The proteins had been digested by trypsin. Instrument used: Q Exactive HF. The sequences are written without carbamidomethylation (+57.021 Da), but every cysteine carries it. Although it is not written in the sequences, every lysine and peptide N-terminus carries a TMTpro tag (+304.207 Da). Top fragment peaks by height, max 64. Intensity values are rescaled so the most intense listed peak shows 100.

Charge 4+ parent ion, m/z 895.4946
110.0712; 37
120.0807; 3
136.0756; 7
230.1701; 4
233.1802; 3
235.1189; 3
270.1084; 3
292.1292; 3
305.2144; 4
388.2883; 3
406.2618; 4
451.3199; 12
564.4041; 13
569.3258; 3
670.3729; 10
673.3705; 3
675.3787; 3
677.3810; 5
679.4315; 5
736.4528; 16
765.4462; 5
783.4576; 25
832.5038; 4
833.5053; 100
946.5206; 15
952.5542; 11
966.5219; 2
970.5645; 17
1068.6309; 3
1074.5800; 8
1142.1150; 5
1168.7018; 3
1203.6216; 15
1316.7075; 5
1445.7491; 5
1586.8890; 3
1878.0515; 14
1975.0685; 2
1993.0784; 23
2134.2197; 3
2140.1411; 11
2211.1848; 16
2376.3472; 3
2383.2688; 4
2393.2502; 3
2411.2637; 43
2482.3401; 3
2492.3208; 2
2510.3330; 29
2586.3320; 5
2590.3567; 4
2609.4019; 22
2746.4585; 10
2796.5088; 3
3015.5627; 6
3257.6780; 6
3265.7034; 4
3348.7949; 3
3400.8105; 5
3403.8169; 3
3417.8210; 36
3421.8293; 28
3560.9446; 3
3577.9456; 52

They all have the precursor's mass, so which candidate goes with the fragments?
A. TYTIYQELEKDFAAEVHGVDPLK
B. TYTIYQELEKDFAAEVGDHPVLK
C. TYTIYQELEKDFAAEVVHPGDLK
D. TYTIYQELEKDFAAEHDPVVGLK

Pick C, TYTIYQELEKDFAAEVVHPGDLK. The counts of b and y ions that match are 23 for A, 23 for B, 29 for C and 22 for D.

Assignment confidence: 99%
Marked peaks:
ion	m/z
immonium H	110.07
immonium F	120.08
immonium Y	136.08
internal HP	235.12
internal PGD	270.11
internal YQ	292.13
whole tag	305.21
b1	406.26
y1	451.32
y2	564.40
b2	569.33
b3	670.37
internal EKD	677.38
y3	679.43
y4	736.45
b4-H2O	765.45
b4	783.46
y5	833.51
b5	946.52
y6-H2O	952.55
y6	970.56
b6	1074.58
y8	1168.70
b7	1203.62
b8	1316.71
b9	1445.75
y12	1586.89
b10	1878.05
b11-H2O	1975.07
b11	1993.08
y14	2134.22
b12	2140.14
b13	2211.18
y16	2376.35
a15	2383.27
b15-H2O	2393.25
b15	2411.26
a16	2482.34
b16-H2O	2492.32
b16	2510.33
b17	2609.40
b18	2746.46
y19	2796.51
b21	3015.56